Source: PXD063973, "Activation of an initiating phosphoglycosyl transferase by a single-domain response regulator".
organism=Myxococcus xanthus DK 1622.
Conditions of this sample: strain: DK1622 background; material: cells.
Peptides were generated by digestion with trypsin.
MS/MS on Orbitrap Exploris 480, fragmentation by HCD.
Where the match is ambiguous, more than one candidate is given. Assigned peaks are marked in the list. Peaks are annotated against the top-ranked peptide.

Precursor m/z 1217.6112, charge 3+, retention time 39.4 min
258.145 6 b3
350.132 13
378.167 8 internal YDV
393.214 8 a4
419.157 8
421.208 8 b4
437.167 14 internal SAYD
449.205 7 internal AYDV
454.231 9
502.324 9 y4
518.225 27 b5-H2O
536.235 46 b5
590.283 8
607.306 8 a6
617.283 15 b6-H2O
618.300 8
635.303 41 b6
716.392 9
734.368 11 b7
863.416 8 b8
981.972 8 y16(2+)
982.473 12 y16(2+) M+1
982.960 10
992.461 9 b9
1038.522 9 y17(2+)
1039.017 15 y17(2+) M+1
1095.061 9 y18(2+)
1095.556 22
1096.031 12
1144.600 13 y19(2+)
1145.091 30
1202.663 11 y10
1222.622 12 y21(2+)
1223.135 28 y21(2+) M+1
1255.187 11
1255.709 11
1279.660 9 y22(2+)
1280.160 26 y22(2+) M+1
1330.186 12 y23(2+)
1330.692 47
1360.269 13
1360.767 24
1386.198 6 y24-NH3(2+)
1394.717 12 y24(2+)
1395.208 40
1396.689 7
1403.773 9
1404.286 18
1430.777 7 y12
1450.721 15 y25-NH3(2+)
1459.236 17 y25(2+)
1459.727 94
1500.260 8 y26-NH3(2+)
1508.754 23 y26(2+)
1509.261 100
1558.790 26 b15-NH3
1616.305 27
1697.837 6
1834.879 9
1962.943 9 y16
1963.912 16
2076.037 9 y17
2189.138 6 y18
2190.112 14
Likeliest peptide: VSAYDVVEETNGVVLLEC[+57.0215]NEEVTQEKVDELLK
Confidence: 90%
Other candidates: none in contention
Monoisotopic mass: 3649.7921 Da
Intensity explained: 48%
Cleavages seen: 16 of 31
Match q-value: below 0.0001
Protein's organism: Myxococcus xanthus
Observed mass: 3649.812 Da
Order not shown by the fragments: V1-A3, G12-V13, E17-E20, E21-V22, T23-D28, E29-K32